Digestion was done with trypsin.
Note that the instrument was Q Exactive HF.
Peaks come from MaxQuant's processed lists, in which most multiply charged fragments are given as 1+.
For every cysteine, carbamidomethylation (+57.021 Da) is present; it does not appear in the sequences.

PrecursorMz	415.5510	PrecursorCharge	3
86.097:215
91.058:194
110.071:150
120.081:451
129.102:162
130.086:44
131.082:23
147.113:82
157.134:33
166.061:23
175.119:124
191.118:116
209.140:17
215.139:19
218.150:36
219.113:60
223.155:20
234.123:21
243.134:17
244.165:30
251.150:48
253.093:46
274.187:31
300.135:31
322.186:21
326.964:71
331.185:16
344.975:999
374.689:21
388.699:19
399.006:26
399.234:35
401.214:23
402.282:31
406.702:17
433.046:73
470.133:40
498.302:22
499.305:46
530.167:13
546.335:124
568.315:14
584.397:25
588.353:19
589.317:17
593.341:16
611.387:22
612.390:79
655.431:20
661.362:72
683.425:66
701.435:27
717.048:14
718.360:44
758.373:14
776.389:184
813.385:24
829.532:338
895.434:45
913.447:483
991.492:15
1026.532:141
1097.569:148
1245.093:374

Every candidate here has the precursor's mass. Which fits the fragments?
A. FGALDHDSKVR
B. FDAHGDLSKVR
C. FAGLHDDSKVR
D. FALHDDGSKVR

D, which is FALHDDGSKVR. Matched b and y ions: 4 for A, 4 for B, 6 for C and 12 for D.

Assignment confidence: confident
Explained peaks:
m/z 86.097: imm(L/I)
m/z 110.071: imm(H)
m/z 120.081: imm(F)
m/z 175.119: y1
m/z 191.118: a2
m/z 219.113: b2
m/z 223.155: internal LH-CO
m/z 251.150: internal LH
m/z 253.093: internal HD
m/z 274.187: y2
m/z 322.186: internal ALH
m/z 331.185: y6²⁺
m/z 388.699: y7²⁺
m/z 402.282: y3
m/z 546.335: y5
m/z 661.362: y6
m/z 758.373: y7-H2O
m/z 776.389: y7
m/z 895.434: y8-H2O
m/z 913.447: y8
m/z 1026.532: y9
m/z 1097.569: y10